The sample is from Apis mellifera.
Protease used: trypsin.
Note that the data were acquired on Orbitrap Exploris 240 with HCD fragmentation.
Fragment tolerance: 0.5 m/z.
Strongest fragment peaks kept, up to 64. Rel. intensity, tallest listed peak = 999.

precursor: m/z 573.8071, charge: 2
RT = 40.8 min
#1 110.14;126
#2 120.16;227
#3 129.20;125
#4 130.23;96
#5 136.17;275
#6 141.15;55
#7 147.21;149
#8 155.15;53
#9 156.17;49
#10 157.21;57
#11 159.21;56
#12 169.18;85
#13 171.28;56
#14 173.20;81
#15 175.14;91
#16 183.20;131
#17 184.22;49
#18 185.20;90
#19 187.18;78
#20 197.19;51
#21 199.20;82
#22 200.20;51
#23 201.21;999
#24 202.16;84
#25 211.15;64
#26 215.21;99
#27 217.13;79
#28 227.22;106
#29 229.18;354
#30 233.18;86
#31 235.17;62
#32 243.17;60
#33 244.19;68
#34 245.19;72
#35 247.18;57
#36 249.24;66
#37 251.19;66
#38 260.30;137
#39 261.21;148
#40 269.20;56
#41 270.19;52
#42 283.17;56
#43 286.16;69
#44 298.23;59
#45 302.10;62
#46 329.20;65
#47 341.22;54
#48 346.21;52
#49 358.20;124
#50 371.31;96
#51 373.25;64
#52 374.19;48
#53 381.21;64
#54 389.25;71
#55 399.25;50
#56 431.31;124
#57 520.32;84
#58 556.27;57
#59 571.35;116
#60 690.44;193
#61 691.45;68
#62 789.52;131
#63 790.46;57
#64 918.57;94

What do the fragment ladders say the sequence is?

The neutral mass is 1145.600 Da for the 2+ precursor at m/z 573.8071.

Start at 19.018 (water plus a proton) and follow the y series from the C-terminus:
y1 147.21: +128.19 = K/Q
y2 260.30: +113.09 = L/I
y3 389.25: +128.95 = E
y4 520.32: +131.07 = M
y6 690.44: +170.12 = a gap that may be A + V, or G + L/I (this step gives no order)
y7 789.52: +99.08 = V
y8 918.57: +129.05 = E
Delta (MH+ - last y): 228.04 = a gap that may be D + L/I, or E + V, or M + P, or N + N (this step gives no order)

b series, read from the N-terminus, beginning at a proton (1.007):
b2 229.18: +228.17 = a gap that may be D + L/I, or E + V, or M + P, or N + N (this step gives no order)
b3 358.20: +129.02 = E

Reading, N- to C-terminus: [gap 228.17]EV[gap 170.12]MEL(K/Q) (unresolved stretches are given as masses). L = Leu or Ile.

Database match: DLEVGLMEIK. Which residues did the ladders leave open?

228.17 Da is DL, whose residues add up to 228.111.
170.12 Da is GL, whose residues add up to 170.106.
The whole peptide comes to 1145.600 Da, against 1145.600 measured.

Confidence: 0.99
Ions assigned:
a2: 201.21
b2: 229.18
y6: 690.44
y1: 147.21
y2: 260.30
y7: 789.52
y1-H2O: 129.20
b3: 358.20
y3-H2O: 371.31
y8: 918.57
y4: 520.32
y3: 389.25
y6 13C: 691.45
b2-H2O: 211.15
y2-NH3: 243.17
y7 13C: 790.46